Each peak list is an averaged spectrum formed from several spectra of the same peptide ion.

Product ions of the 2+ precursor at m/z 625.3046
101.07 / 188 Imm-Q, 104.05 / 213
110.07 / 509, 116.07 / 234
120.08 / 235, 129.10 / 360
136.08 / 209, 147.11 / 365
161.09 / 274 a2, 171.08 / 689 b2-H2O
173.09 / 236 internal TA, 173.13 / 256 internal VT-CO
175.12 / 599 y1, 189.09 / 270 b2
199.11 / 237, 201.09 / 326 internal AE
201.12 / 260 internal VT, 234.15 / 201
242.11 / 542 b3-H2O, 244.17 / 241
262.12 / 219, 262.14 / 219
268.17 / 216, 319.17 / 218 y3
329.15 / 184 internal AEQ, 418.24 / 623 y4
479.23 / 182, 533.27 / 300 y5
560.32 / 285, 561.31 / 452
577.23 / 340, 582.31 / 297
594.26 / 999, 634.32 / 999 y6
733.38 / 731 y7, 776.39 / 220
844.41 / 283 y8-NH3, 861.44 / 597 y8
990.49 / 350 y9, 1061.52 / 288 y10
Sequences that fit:
#1 STAEQVTDVSGR (confidence 0.99)
Formula: C49H84N16O22; Source protein: Chemotaxis protein CheA (cheA, P07363); Protein positions: 460-471; Taxon: Escherichia coli

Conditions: The sample was taken from Escherichia coli. MS/MS fragmentation: HCD.